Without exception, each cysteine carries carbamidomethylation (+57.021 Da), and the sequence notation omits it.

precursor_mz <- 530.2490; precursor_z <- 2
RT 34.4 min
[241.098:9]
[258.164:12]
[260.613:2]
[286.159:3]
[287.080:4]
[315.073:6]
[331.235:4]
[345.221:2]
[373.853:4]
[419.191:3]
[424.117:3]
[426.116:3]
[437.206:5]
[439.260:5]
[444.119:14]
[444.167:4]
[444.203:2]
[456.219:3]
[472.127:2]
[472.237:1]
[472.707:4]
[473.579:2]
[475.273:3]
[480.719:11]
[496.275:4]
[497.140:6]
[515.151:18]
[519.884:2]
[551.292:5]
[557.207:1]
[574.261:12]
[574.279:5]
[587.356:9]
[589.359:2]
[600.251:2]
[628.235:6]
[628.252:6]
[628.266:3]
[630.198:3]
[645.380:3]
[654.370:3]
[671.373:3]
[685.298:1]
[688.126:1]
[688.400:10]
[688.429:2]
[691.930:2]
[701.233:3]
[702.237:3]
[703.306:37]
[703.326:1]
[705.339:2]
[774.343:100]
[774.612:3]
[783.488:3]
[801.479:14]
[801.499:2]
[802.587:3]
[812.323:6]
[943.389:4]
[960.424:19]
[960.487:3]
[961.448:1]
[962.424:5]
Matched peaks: {"331.235": "y3", "574.261": "y4", "703.306": "y5", "774.343": "y6", "960.424": "y7", "480.719": "y7^2", "286.159": "b2", "685.298": "y5-H2O", "943.389": "y7-NH3", "258.164": "a2", "287.080": "internal Y(ph)A-CO", "315.073": "internal Y(ph)A", "444.119": "internal AEY(ph)", "515.151": "internal AEY(ph)A", "630.198": "internal WAEY(ph)"}
Call: VWAEY(ph)ALK, 99%
Formula: C48H71N10O15P
Bond coverage: 5 of 7
From protein: Pre-mRNA-processing-splicing factor 8 (PRPF8, Q6P2Q9)
Protein positions: 1385-1392
Measured neutral mass: 1058.483 Da

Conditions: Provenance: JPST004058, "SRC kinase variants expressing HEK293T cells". The biological material was derived from Homo sapiens. Proteins were proteolysed with trypsin.